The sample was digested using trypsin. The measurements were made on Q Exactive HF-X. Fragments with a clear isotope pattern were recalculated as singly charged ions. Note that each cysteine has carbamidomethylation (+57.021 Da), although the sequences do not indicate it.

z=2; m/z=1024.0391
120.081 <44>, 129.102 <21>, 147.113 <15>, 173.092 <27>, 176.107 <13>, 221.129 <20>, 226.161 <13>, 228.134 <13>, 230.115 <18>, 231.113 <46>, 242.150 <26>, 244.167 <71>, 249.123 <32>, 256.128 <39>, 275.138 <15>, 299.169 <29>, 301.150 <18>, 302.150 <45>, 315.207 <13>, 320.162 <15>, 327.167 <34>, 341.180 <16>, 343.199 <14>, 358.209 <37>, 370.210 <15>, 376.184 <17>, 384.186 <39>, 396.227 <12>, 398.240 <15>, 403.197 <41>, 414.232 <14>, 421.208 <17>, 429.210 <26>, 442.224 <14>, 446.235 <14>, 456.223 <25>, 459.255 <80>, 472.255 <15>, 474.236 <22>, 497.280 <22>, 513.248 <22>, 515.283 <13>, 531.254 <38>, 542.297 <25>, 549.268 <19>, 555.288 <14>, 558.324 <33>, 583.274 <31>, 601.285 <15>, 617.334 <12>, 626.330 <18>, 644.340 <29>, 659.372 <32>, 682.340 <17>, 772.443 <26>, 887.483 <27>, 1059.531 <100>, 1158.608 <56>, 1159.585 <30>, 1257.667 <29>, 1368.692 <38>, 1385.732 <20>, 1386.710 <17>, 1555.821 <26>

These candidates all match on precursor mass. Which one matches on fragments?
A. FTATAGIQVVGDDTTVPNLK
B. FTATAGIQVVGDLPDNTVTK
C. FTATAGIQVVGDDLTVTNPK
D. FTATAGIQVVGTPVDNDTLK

C fits best. Matched b and y ions stand at 12 for A, 11 for B, 16 for C and 10 for D.

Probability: 99%
Assignments: imm(F) at 120.081, y1-H2O at 129.102, y1 at 147.113, int TA at 173.092, a2 at 221.129, int QV at 228.134, int TAG at 230.115, b2-H2O at 231.113, int IQ at 242.150, y2 at 244.167, b2 at 249.123, int GIQ at 299.169, int ATAG at 301.150, b3-H2O at 302.150, b3 at 320.162, y3-NH3 at 341.180, int TAGI at 343.199, y3 at 358.209, int AGIQ at 370.210, int GIQV at 398.240, b4-H2O at 403.197, b4 at 421.208, y4-NH3 at 442.224, y4 at 459.255, b5-H2O at 474.236, b6-H2O at 531.254, b6 at 549.268, y5 at 558.324, b7-H2O at 644.340, y6 at 659.372, y8 at 887.483, y10 at 1059.531, y11 at 1158.608, y12 at 1257.667, y13-NH3 at 1368.692, y13 at 1385.732, y15 at 1555.821